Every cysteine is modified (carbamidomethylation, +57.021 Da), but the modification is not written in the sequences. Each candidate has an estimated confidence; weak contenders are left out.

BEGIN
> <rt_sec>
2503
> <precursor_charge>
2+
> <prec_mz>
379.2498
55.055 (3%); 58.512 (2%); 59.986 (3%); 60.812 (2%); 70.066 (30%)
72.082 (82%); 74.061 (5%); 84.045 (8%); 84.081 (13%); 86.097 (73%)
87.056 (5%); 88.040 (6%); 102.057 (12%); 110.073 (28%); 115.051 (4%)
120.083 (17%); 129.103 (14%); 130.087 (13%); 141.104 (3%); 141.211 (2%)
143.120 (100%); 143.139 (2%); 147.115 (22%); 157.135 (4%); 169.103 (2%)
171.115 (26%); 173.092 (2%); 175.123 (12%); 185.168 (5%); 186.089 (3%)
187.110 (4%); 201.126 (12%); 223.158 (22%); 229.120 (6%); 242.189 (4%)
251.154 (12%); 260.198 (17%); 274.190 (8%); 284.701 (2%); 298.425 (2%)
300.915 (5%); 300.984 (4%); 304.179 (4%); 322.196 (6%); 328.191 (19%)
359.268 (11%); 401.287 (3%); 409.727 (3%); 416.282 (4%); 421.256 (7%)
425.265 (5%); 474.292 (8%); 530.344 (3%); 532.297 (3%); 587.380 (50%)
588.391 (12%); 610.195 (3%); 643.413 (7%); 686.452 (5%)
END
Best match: AVLDVLK, 99%
Theoretical neutral mass: 756.4745 Da
Error: +13.9 ppm
Explained intensity: 64%
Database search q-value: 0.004
Peptide ends: one end was not made by the enzyme
Order not fixed by the main ion series: none
Fragment assignments: 147.115: y1, 260.198: y2, 359.268: y3, 474.292: y4, 587.380: y5, 686.452: y6, 171.115: b2, 129.103: y1-H2O, 130.087: y1-NH3, 242.189: y2-H2O, 143.120: a2, 201.126: internal LD-CO, 229.120: internal LD, 328.191: internal VLD, 72.082: imm. V, 84.081: imm. K-NH3, 86.097: imm. L/I, 88.040: imm. D

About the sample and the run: Organism(s): Homo sapiens. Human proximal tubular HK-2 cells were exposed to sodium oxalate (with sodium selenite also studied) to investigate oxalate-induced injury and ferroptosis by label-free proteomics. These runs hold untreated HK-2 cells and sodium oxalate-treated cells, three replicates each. Experimental condition: strain: HK-2; material: cells. Protein cleavage by trypsin. Recorded with HCD fragmentation (instrument: Q Exactive).